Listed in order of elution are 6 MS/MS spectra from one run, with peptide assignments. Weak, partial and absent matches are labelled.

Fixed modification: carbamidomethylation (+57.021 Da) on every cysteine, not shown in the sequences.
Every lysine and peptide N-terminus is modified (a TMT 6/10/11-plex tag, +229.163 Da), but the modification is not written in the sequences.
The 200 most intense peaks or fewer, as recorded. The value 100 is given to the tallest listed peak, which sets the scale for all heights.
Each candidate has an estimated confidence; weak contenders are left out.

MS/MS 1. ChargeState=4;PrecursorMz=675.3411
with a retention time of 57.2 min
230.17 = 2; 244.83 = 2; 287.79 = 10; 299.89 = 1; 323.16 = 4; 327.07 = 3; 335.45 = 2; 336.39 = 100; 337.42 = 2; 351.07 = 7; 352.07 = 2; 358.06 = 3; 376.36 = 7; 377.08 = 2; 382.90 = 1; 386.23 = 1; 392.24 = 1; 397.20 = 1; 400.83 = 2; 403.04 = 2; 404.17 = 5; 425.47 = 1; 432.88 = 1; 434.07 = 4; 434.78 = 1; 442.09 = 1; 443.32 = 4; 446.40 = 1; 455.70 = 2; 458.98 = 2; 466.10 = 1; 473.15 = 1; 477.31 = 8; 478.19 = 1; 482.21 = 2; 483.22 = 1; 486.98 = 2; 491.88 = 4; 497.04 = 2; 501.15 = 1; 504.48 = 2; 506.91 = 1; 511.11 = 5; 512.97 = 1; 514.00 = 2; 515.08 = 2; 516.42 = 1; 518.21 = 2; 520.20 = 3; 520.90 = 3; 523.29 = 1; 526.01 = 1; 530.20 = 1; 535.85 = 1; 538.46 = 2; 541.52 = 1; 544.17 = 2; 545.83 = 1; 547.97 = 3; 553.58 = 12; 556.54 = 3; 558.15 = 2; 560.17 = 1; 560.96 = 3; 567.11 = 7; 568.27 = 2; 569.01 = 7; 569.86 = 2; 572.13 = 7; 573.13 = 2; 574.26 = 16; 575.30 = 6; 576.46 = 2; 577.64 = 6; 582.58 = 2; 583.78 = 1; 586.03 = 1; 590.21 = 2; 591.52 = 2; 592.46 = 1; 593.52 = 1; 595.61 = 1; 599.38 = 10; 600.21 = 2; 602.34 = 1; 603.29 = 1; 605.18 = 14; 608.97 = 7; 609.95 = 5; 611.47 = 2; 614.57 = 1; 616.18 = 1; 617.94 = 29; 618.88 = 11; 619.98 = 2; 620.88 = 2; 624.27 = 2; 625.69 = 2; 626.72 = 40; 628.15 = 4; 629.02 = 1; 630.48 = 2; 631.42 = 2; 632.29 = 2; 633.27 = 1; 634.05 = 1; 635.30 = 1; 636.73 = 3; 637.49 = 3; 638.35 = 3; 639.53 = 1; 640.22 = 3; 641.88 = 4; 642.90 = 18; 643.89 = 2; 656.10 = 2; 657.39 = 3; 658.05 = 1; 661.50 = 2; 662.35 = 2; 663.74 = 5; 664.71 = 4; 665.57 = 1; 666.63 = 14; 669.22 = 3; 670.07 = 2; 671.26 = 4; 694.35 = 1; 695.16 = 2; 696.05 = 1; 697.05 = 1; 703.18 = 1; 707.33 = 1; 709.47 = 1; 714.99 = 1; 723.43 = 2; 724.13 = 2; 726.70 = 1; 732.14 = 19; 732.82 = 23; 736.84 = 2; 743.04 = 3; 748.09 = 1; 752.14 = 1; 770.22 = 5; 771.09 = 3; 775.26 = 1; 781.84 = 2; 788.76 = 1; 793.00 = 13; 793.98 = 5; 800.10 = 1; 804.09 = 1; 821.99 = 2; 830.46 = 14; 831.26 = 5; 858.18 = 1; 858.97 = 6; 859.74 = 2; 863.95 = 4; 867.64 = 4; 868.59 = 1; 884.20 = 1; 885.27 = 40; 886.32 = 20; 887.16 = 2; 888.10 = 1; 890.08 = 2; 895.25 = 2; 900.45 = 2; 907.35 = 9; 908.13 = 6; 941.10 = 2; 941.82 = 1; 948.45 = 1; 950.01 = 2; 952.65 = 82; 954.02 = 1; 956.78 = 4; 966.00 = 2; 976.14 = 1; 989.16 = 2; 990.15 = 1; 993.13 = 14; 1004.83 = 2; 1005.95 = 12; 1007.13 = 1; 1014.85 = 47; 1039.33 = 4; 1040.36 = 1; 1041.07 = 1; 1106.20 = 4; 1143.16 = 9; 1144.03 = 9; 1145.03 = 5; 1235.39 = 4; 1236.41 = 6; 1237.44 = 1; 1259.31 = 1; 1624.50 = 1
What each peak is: 477.31 is y2; 574.26 is y3; 287.79 is y3²⁺; 671.26 is y4; 336.39 is y4²⁺; 732.14 is y11²⁺; 830.46 is y13²⁺; 907.35 is y15²⁺; 404.17 is b2; 669.22 is b5; 770.22 is b6; 885.27 is b7; 1039.33 is b9; 617.94 is b11²⁺; 666.63 is b12²⁺; 950.01 is b17²⁺; 1014.85 is b18²⁺; 478.19 is y2 isotope; 575.30 is y3 isotope; 670.07 is b5 isotope; 886.32 is b7 isotope; 1040.36 is b9 isotope
Proposed sequence: SSPPATDPGPVPSS(ph)PSQEPPTK (fair, 80%) / SSPPATDPGPVPSSPS(ph)QEPPTK (speculative, 10%) / SSPPATDPGPVPS(ph)SPSQEPPTK (speculative, 10%)
Positional isomers that this scan does not fully resolve.
From protein: UBX domain-containing protein 1 (Ubxn1, Q922Y1) | Neutral mass: 2697.335 Da

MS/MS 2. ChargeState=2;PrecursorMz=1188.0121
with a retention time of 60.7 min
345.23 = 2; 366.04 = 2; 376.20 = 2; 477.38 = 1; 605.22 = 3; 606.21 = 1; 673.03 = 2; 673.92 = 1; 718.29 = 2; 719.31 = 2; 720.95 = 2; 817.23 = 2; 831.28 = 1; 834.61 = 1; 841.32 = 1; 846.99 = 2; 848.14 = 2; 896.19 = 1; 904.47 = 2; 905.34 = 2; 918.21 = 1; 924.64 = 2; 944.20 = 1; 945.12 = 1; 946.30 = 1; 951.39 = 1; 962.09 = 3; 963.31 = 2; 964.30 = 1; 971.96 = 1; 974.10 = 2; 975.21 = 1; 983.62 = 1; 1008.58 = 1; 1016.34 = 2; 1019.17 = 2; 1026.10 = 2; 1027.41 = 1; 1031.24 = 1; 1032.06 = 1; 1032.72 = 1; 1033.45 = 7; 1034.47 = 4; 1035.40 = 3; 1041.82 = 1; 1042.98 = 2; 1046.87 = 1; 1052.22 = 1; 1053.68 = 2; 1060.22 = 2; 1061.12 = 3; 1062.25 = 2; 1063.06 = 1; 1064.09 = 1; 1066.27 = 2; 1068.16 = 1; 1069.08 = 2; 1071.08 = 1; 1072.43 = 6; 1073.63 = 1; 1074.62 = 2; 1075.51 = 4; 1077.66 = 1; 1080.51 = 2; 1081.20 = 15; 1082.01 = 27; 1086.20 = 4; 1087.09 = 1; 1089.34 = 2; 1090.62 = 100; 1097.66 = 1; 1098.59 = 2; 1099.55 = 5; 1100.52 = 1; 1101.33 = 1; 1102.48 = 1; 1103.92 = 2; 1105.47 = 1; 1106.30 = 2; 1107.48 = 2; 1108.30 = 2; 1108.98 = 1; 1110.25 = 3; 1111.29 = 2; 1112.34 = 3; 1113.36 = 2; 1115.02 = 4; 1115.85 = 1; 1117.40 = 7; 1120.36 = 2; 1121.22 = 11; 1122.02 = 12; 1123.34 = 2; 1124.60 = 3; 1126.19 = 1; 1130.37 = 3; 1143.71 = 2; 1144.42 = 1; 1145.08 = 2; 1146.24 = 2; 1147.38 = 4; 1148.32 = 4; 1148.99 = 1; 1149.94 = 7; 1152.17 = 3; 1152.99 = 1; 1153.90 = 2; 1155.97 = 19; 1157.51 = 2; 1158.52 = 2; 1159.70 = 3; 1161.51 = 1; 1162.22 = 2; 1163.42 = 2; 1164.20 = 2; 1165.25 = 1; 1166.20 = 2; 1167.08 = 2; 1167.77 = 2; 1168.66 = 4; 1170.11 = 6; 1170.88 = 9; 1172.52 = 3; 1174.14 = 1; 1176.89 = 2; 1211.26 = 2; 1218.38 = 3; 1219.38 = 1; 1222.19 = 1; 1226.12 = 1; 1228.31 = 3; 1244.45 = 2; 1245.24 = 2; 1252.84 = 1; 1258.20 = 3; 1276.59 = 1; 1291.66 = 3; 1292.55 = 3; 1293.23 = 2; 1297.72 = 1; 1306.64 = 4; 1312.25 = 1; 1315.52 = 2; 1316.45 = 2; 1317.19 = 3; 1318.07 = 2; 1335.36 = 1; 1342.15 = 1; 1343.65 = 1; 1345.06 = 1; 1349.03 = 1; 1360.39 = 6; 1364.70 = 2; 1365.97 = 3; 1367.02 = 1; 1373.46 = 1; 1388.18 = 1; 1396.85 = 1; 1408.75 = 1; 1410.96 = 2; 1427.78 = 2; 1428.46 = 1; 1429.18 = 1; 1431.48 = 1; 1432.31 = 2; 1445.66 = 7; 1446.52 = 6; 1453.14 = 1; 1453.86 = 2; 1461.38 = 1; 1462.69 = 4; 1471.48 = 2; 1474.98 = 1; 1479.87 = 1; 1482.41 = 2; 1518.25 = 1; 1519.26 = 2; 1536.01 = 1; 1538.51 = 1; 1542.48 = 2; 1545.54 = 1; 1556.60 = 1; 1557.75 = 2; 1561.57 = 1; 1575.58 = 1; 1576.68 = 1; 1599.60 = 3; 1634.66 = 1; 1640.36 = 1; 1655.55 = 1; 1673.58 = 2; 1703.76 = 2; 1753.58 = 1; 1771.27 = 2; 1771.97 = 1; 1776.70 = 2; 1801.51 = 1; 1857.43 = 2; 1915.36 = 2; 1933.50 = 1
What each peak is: 605.22 is y3; 718.29 is y4; 904.47 is y6; 1033.45 is y7; 1060.22 is b8; 1244.45 is b10-H3PO4; 606.21 is y3 isotope; 1034.47 is y7 isotope
Proposed sequence: DSGTMGS(ph)DS(ph)DESVIQTK (tentative, 45%) / DS(ph)GTMGSDS(ph)DESVIQTK (speculative, 20%) / DSGT(ph)MGSDS(ph)DESVIQTK (speculative, 10%)
Positional isomers that this scan does not fully resolve.
Neutral mass: 2374.010 Da

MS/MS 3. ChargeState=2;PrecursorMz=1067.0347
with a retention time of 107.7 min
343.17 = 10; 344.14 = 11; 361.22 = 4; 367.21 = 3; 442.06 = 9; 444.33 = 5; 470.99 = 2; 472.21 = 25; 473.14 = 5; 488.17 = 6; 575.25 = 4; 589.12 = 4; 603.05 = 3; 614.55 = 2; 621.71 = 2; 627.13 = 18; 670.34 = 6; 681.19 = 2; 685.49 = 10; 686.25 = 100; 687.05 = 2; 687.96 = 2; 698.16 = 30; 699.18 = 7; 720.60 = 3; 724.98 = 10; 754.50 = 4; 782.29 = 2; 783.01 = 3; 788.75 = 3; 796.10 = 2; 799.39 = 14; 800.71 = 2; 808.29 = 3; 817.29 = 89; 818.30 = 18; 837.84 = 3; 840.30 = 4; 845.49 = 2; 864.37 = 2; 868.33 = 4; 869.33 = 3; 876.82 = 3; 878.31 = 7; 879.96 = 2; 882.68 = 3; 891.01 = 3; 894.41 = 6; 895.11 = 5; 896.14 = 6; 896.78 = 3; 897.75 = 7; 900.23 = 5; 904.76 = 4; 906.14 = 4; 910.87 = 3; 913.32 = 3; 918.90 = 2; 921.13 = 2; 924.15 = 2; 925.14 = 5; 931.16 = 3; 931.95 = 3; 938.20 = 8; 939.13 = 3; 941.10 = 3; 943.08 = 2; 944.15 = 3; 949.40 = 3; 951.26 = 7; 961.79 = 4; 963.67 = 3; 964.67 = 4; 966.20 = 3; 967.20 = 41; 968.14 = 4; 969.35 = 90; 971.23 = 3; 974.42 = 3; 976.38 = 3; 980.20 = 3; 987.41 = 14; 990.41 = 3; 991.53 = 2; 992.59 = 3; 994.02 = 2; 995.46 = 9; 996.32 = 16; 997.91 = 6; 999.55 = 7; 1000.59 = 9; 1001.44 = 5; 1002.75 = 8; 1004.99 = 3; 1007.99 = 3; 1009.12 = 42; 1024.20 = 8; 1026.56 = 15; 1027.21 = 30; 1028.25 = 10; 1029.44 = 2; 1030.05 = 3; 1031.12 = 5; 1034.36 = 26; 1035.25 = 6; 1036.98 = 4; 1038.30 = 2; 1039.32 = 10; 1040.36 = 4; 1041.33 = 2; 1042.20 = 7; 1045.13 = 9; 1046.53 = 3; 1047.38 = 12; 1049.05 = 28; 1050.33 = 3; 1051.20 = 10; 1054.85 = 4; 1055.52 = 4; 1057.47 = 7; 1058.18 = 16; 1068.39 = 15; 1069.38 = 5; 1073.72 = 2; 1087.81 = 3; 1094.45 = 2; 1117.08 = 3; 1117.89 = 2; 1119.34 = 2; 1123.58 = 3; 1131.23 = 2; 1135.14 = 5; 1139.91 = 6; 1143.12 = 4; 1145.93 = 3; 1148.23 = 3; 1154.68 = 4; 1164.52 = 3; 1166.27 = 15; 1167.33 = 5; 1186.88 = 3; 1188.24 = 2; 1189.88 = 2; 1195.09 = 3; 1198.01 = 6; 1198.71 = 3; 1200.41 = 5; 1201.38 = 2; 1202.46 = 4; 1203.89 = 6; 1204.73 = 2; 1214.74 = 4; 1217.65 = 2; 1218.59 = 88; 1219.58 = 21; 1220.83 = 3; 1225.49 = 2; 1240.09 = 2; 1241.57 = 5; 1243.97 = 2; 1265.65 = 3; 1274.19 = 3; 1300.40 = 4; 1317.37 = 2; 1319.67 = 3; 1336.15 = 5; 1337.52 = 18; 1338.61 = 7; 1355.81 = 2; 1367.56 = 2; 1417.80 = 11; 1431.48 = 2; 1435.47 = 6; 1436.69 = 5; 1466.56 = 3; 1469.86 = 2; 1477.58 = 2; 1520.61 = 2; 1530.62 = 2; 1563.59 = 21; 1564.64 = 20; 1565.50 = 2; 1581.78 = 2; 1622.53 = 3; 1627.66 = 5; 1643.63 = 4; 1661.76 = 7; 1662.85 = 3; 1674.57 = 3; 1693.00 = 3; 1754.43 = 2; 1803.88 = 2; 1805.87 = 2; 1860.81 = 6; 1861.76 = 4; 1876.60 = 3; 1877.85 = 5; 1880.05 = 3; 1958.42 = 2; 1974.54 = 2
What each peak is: 488.17 is y4; 589.12 is y5; 817.29 is y7; 1166.27 is y10; 1435.47 is y13; 344.14 is b1; 472.21 is b2; 698.16 is b4; 967.20 is b7; 799.39 is y7-H2O; 1051.20 is y9-H2O; 1337.52 is y13-H3PO4; 1466.56 is y14-H3PO4; 1563.59 is y15-H3PO4; 1643.63 is y15-H2O; 681.19 is b4-NH3; 878.31 is b6-H2O; 949.40 is b7-H2O; 1047.38 is b8-NH3; 1218.59 is b10-H3PO4; 1627.66 is b13-H2O; 1860.81 is b16-H3PO4; 868.33 is a6; 1058.18 is prec-H2O²⁺; 473.14 is b2 isotope; 699.18 is b4 isotope; 818.30 is y7 isotope; 968.14 is b7 isotope; 1167.33 is y10 isotope; 1219.58 is b10-H3PO4 isotope; 1861.76 is b16-H3PO4 isotope
Proposed sequence: NQPEPTAPAT(ph)PMTSLLR (firm, 98%)
Theoretical neutral mass: 2132.0540 Da | Mass error: +0.4 ppm | Explained intensity: 33% | Bonds covered: 7 of 16 | From protein: Sodium- and chloride-dependent GABA transporter 2 (Slc6a13, P31649) | Neutral mass: 2132.055 Da

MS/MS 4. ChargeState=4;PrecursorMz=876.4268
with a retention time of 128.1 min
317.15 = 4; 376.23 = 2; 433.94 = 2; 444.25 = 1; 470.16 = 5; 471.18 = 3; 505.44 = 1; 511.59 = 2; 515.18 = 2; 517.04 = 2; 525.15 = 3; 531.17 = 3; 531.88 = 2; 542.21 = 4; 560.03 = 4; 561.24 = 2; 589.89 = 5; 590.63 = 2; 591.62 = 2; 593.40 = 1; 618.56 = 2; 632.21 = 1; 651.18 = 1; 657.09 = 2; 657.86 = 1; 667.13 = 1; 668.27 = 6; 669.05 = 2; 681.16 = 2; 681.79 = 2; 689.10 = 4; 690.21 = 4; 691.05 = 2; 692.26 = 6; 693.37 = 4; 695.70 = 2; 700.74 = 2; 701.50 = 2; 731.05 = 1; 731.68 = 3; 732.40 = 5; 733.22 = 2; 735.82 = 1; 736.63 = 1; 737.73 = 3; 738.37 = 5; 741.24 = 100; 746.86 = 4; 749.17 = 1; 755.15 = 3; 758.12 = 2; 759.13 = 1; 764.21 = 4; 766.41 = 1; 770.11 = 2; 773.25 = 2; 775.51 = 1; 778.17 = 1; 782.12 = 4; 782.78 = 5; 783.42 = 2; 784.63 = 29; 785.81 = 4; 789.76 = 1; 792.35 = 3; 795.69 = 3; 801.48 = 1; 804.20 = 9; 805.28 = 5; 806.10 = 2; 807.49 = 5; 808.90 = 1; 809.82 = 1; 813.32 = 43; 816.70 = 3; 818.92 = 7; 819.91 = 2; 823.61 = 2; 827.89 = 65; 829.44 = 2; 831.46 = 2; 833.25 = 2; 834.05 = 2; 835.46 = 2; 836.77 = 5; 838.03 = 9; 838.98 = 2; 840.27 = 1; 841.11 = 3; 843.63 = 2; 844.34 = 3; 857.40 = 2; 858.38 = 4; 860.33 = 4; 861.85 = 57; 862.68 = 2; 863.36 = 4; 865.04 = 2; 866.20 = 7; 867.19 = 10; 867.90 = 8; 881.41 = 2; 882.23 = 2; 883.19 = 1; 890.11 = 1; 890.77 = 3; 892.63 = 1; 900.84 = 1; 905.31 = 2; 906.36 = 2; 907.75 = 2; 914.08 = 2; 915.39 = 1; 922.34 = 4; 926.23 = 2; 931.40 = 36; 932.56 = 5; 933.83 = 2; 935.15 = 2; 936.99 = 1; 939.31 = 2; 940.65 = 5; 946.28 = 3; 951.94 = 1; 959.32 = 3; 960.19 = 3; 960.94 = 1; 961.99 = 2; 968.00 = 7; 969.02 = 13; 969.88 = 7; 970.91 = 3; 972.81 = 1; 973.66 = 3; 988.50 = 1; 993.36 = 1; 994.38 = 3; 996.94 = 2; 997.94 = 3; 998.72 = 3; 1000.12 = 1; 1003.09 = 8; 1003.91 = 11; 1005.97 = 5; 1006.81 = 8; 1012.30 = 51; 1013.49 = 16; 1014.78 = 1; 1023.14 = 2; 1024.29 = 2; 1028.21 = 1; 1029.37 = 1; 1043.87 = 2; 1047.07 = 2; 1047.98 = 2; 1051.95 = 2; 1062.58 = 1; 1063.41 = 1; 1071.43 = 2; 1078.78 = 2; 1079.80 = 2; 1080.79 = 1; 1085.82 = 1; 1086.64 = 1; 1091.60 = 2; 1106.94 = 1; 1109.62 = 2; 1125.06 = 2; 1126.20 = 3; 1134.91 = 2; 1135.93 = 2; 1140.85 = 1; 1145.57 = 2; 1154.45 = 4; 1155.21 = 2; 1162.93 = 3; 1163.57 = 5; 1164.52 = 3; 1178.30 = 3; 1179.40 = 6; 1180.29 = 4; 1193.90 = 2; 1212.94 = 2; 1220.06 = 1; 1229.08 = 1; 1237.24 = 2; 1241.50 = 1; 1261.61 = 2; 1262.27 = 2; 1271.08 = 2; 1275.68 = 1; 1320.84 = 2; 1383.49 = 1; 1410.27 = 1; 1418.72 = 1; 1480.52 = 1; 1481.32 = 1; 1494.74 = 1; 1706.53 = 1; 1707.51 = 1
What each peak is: 470.16 is y4; 668.27 is y6; 866.20 is y8; 741.24 is y14²⁺; 784.63 is y15²⁺; 1005.97 is y20²⁺; 1162.93 is y24²⁺; 317.15 is b1; 542.21 is b4; 689.10 is b5; 804.20 is b6; 935.15 is b7; 1178.30 is b10; 1012.30 is b20²⁺; 1003.09 is b20-H2O²⁺; 813.32 is y17-H3PO4²⁺ or y16²⁺; 931.40 is b18-H2O²⁺ or b18-NH3²⁺; 805.28 is b6 isotope
Proposed sequence: SPGAFDMSGVGGSLAESVGSPPPAAT(ph)PTPTPPTR (tentative, 45%) / SPGAFDMSGVGGSLAESVGSPPPAATPT(ph)PTPPTR (speculative, 25%) / SPGAFDMSGVGGSLAESVGSPPPAATPTPT(ph)PPTR (speculative, 15%) / SPGAFDMSGVGGSLAESVGS(ph)PPPAATPTPTPPTR (speculative, 10%)
Positional isomers that this scan does not fully resolve.
From protein: Epsin-1 (Epn1, Q80VP1) | Neutral mass: 3501.678 Da

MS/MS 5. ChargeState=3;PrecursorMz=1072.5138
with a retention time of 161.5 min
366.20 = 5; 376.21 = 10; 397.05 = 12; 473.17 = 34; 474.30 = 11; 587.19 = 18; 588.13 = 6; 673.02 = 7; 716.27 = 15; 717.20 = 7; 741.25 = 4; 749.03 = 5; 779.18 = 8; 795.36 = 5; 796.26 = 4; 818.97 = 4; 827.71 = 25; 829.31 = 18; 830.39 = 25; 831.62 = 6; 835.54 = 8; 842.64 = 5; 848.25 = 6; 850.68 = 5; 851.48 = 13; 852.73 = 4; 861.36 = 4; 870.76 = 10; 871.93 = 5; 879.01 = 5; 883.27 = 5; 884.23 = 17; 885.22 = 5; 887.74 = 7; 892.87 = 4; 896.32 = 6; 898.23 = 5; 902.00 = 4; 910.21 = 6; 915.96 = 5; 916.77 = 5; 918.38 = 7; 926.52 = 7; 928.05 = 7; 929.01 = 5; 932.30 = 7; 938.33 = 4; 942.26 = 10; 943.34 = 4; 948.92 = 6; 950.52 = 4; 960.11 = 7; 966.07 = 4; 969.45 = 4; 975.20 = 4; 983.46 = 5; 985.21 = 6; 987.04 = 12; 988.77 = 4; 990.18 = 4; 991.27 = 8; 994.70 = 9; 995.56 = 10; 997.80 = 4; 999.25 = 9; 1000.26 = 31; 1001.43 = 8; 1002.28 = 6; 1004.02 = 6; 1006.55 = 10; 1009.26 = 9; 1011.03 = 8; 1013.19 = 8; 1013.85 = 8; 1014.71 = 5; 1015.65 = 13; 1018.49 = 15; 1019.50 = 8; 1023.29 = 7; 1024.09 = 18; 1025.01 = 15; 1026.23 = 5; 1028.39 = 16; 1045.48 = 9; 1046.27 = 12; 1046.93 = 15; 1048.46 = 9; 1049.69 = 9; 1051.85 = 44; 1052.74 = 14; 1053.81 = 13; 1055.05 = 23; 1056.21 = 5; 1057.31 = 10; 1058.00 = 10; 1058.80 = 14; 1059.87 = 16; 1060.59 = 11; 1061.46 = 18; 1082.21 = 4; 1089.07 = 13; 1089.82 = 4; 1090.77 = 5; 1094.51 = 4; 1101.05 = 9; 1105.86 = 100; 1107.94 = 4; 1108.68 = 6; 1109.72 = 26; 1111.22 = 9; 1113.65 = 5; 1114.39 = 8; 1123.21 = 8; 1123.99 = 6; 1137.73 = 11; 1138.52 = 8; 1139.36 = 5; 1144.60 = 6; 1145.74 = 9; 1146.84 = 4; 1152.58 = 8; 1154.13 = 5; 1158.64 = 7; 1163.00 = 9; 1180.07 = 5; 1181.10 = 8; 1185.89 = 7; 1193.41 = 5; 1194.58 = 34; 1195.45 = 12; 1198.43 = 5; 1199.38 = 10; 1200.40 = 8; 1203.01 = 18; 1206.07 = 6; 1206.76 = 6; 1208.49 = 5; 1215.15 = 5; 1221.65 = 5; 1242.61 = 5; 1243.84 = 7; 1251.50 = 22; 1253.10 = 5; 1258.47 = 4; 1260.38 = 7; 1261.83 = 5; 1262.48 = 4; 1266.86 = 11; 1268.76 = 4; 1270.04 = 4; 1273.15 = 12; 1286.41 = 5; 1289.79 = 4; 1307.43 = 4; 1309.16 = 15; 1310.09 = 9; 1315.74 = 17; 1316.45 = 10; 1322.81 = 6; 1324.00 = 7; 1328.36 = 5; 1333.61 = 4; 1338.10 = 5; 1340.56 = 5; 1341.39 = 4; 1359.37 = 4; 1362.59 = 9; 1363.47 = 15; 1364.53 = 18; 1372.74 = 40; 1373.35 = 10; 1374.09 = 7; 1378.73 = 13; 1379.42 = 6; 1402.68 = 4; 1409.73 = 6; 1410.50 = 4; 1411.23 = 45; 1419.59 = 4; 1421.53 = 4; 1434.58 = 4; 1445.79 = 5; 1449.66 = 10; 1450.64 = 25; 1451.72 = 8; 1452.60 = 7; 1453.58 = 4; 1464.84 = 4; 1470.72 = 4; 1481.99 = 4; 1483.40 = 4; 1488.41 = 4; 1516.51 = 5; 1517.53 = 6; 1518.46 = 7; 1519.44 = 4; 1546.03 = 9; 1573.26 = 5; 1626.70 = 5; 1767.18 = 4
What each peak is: 376.21 is y1; 473.17 is y2; 587.19 is y3; 716.27 is y4; 829.31 is y5; 942.26 is y6; 1199.38 is y9; 1362.59 is y10; 1449.66 is y11; 397.05 is b1; 1516.51 is b10; 827.71 is b11²⁺; 884.23 is b12²⁺; 1009.26 is b14²⁺; 1137.73 is b17²⁺; 1059.87 is b16-H3PO4²⁺; 474.30 is y2 isotope; 588.13 is y3 isotope; 717.20 is y4 isotope; 943.34 is y6 isotope; 1200.40 is y9 isotope; 1517.53 is b10 isotope
Proposed sequence: S(ph)PWSM(ox)DENLMHISYEAGILENPK (tentative, 45%) / S(ph)PWSMDENLM(ox)HISYEAGILENPK (tentative, 45%) / SPWS(ph)M(ox)DENLMHISYEAGILENPK (speculative, 10%)
Positional isomers that this scan does not fully resolve.
From protein: Argininosuccinate synthase (Ass1, P16460) | Neutral mass: 3214.520 Da

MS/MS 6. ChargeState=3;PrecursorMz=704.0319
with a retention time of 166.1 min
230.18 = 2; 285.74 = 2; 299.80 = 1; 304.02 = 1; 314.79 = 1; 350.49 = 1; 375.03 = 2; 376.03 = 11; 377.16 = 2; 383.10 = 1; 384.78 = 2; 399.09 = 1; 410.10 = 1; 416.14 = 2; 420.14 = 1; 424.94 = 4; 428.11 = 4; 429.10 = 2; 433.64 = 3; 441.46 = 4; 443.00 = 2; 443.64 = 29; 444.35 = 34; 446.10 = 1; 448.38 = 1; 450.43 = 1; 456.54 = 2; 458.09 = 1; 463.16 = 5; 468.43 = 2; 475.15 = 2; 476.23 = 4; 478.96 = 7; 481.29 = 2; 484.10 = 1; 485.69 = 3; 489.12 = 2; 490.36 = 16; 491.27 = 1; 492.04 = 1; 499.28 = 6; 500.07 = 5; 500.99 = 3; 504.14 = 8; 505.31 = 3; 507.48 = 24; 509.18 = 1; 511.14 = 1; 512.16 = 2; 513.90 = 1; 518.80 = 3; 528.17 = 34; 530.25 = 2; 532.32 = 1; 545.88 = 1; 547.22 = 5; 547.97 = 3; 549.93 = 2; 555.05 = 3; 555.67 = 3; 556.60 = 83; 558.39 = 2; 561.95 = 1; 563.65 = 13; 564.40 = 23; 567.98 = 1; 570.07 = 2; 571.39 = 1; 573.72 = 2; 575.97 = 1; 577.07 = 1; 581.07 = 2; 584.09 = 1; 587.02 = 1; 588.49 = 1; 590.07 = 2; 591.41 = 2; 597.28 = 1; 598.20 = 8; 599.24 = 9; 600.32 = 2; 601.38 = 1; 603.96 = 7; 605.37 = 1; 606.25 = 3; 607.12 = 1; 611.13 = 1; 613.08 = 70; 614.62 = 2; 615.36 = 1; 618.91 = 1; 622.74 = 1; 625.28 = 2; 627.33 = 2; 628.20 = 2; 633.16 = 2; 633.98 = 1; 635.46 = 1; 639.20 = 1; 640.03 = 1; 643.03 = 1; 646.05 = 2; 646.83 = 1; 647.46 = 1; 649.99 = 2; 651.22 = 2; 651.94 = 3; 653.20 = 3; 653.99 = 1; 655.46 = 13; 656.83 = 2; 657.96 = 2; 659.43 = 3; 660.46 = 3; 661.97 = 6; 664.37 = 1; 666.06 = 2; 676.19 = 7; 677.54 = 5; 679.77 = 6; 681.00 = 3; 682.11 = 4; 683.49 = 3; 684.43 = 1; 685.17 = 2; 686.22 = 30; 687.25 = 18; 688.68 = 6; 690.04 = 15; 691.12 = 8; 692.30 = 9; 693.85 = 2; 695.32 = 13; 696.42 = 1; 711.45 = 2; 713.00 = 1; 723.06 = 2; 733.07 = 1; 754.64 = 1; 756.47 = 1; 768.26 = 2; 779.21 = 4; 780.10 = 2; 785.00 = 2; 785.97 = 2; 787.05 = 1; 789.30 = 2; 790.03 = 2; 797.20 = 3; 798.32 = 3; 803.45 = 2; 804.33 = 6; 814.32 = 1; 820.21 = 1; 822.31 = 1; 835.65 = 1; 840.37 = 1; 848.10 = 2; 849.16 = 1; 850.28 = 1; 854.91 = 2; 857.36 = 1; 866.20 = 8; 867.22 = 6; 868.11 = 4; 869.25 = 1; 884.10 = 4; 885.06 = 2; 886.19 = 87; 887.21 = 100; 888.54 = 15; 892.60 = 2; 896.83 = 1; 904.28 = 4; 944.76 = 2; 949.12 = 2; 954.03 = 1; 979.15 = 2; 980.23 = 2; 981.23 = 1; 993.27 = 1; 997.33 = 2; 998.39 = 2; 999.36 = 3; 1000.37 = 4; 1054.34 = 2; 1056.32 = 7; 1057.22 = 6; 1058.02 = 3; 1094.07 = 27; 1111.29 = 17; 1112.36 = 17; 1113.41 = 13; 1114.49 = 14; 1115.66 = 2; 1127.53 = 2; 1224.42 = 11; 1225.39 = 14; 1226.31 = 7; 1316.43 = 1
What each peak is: 504.14 is y4; 690.04 is y5; 789.30 is y6; 886.19 is y7; 443.64 is y7²⁺; 999.36 is y8; 1056.32 is y9; 797.20 is b5; 1054.34 is b8; 528.17 is b8²⁺; 1111.29 is b9; 556.60 is b9²⁺; 1224.42 is b10; 613.08 is b10²⁺; 598.20 is b4-H3PO4; 779.21 is b5-H2O; 866.20 is b6-H2O; 507.48 is b9-H3PO4²⁺; 563.65 is b10-H3PO4²⁺; 505.31 is y4 isotope; 691.12 is y5 isotope; 780.10 is b5-H2O isotope; 867.22 is b6-H2O isotope
Proposed sequence: SLS(ph)VTSLGGLPVWEAER (tentative, 45%) / S(ph)LSVTSLGGLPVWEAER (speculative, 20%) / SLSVTS(ph)LGGLPVWEAER (speculative, 20%) / SLSVT(ph)SLGGLPVWEAER (speculative, 15%)
Positional isomers that this scan does not fully resolve.
From protein: Glycogen [starch] synthase, liver (Gys2, Q8VCB3) | Neutral mass: 2109.074 Da

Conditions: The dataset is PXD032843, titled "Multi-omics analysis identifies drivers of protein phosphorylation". Biological source: Mus musculus. The study asks which genetic factors drive protein phosphorylation across genetically diverse mice. Heart, kidney and liver from one male and one female mouse of each of 58 Collaborative Cross strains were profiled for proteins, phosphopeptides and transcripts. Phosphorylation QTL were mapped and mediation analysis identified kinases and other regulators. Each run is a TMT multiplex of many mice. The sample: strain: Collaborative Cross strains (mixed in multiplex); material: liver; treatment: fasted 6 hours; extract: Fe-NTA phosphopeptide enrichment; multiplexed samples: male and female mice of 58 Collaborative Cross strains plus pooled reference. The digestion used trypsin. Tandem mass spectra were obtained by CID. MS2 resolution: low (0.5 m/z tolerance).